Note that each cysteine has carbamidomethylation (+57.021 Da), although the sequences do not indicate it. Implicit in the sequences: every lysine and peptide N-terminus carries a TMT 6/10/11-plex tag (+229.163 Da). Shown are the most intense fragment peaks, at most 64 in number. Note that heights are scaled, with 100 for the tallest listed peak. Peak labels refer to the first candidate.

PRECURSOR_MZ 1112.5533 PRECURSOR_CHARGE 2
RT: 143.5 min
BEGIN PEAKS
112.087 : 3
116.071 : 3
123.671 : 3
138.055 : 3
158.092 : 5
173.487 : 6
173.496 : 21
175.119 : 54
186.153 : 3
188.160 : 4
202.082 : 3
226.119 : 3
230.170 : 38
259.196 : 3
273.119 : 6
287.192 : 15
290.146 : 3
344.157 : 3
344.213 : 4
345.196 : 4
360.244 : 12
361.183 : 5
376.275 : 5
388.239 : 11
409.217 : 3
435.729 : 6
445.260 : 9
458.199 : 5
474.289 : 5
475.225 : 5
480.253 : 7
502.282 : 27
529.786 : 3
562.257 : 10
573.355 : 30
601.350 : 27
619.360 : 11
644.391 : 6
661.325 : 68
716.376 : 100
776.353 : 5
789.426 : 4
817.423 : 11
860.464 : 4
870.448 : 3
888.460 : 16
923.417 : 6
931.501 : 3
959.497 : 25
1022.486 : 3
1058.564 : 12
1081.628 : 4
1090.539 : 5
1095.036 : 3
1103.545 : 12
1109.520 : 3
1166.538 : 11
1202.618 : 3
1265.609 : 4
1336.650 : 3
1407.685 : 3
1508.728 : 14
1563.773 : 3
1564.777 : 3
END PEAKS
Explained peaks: y1 (175.119) | y2 (290.146) | y3 (361.183) | y4 (475.225) | y5 (562.257) | y6 (661.325) | y7 (776.353) | y8 (923.417) | y9 (1022.486) | y10 (1109.520) | y11 (1166.538) | y12 (1265.609) | y13 (1336.650) | y14 (1407.685) | y15 (1508.728) | b1 (287.192) | b2 (388.239) | b3 (445.260) | b4 (502.282) | b5 (601.350) | b6 (716.376) | b7 (817.423) | b8 (888.460) | b9 (959.497) | b10 (1058.564) | b12 (1202.618) | b15 (1563.773) | y1-NH3 (158.092) | y2-NH3 (273.119) | y3-NH3 (344.157) | y4-NH3 (458.199) | b8-H2O (870.448) | a1 (259.196) | a2 (360.244) | a4 (474.289) | a5 (573.355) | a7 (789.426) | a8 (860.464) | a9 (931.501) | precursor-H2O++ (1103.545) | SN internal (202.082) | R-NH3 immonium (112.087) | whole tag (230.170) | b15 iso1 (1564.777)
Assignment: GTGGVDTAAVGSVFDVSNADR
How sure: 0.99
Alternatives: none
Chemical formula: C90[13C]4H151N26[15N]O35
Monoisotopic mass: 2223.0970 Da
Mass error: -2.2 ppm
Intensity explained: 85%
Bonds covered: 20 of 20
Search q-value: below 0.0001

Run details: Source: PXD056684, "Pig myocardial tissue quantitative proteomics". The sample analysed here came from Sus scrofa domesticus. Sample details: strain: Large White; material: myocardial tissue. Protein cleavage by trypsin. MS instrument: Orbitrap Fusion | fragmentation: HCD.